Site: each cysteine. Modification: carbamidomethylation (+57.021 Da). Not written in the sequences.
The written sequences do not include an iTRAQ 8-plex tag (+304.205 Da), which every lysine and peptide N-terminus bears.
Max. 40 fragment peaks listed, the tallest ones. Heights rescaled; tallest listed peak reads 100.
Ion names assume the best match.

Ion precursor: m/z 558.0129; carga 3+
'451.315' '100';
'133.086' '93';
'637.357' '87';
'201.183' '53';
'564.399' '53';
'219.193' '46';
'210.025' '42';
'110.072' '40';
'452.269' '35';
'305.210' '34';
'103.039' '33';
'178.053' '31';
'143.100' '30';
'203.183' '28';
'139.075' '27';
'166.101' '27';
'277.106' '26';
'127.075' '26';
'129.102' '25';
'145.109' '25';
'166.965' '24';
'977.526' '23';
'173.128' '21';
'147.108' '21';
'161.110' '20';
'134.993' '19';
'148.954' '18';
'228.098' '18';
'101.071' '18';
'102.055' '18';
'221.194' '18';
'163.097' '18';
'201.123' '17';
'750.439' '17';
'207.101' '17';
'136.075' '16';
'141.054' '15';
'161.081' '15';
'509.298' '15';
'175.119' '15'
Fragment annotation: y1 +K at 451.315, y2 +L at 564.399, b2 +FG at 509.298, b3 +Q at 637.357, b4 +L at 750.439, b7-18 at 977.526, imm. Q at 101.071, cleaved tag at 305.210
Peptide call: FGQLSASLLK
Estimated confidence: near certain
Mods: only the fixed ones; Mass error: -0.7 ppm; Share of listed intensity explained: 28%; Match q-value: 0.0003; Neutral mass: 1671.017 Da; Order not shown by the fragments: F1-G2, S5-L8

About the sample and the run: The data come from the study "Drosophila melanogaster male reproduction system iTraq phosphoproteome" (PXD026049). The sample was obtained from Drosophila melanogaster. Digest: trypsin. For these measurements the instrument was Q Exactive HF and fragmentation was done by HCD.